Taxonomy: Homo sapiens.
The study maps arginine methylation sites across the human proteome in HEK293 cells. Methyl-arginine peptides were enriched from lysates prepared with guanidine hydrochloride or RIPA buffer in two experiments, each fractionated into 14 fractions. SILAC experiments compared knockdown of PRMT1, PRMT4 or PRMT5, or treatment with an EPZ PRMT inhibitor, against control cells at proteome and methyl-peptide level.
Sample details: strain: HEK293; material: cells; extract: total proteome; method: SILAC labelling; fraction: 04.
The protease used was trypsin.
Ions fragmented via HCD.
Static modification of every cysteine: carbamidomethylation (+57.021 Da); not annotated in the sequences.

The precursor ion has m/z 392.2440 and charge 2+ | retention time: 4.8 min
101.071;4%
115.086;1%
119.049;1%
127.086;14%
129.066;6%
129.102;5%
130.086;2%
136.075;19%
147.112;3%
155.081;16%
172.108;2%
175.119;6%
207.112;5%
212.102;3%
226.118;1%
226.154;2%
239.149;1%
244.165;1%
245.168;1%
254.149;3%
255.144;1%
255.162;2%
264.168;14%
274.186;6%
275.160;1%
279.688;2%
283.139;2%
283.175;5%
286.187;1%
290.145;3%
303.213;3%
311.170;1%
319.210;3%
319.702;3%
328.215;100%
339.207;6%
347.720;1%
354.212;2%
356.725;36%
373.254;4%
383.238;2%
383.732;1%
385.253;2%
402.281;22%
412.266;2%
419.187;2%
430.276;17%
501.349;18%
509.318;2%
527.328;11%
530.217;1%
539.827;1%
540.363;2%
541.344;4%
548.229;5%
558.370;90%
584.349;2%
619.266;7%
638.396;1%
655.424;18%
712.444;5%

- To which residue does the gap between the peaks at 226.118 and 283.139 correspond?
  The residue matching the gap of 57.021 is glycine (G), residue mass 57.021.

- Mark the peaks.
  328.215 is y6++ | 558.370 is y5 | 356.725 is y7++ | 402.281 is y3 | 501.349 is y4 | 655.424 is y6 | 155.081 is int GP | 127.086 is int GP-CO | 129.066 is b2 | 712.444 is y7 | 129.102 is y1-H2O | 541.344 is y5-NH3 | 101.071 is a2 | 303.213 is y2 | 319.702 is y6-NH3++ | 147.112 is y1 | 254.149 is int PGV | 212.102 is int GPG | 412.266 is int GVVR | 279.688 is y5++ | 283.139 is b4 | 509.318 is int PGVVR | 130.086 is y1-NH3 | 385.253 is y3-NH3 | 383.238 is parent-H2O++ | 286.187 is y2-NH3 | 226.118 is b3 | 311.170 is int GPGV | 383.732 is parent-NH3++ | 638.396 is y6-NH3 | 255.144 is a4

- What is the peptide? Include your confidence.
  AGPGVVRK (0.99)

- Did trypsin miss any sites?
  Missed cleavages: 1; C-terminal to R7.

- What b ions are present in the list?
  b2, b3 and b4.

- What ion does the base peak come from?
  The ion y6++ accounts for m/z 328.215: the last 6 residues (PGVVRK), charge 2+.

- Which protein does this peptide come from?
  Microtubule-associated protein RP/EB family member 1 (MAPRE1, Q15691), residues 175 to 182.